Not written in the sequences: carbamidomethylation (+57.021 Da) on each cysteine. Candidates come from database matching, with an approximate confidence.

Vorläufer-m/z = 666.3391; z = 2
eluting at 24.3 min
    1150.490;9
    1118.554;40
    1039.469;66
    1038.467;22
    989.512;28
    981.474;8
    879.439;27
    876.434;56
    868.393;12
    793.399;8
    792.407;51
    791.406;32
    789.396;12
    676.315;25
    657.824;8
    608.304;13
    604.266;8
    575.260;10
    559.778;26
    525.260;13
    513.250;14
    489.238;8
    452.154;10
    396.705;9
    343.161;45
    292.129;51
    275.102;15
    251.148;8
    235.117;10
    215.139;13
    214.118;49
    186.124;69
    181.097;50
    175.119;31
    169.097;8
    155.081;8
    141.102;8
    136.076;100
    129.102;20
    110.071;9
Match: NVEISLYSHNR
Confidence: 99%
Mods: none | Elemental formula: C57H90N18O19 | Theoretical neutral mass: 1330.6630 Da | Precursor error: +0.5 ppm | Cleavages seen: 7 of 10 | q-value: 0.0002 | Organism: Psylliodes chrysocephalus
Annotation:
110.071: immonium H
136.076: immonium Y
175.119: y1
186.124: a2
214.118: b2
343.161: b3
513.250: y4
525.260: b5-H2O
559.778: y9++
657.824: precursor-NH3++
676.315: y5
789.396: y6
876.434: y7
989.512: y8
1118.554: y9

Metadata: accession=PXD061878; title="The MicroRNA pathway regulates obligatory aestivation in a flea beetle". The sample was obtained from Psylliodes chrysocephalus. The sample: material: whole body, adult females (pool of 4). Proteolytic enzyme: trypsin. Fragment spectra were generated by HCD and measured on Q Exactive.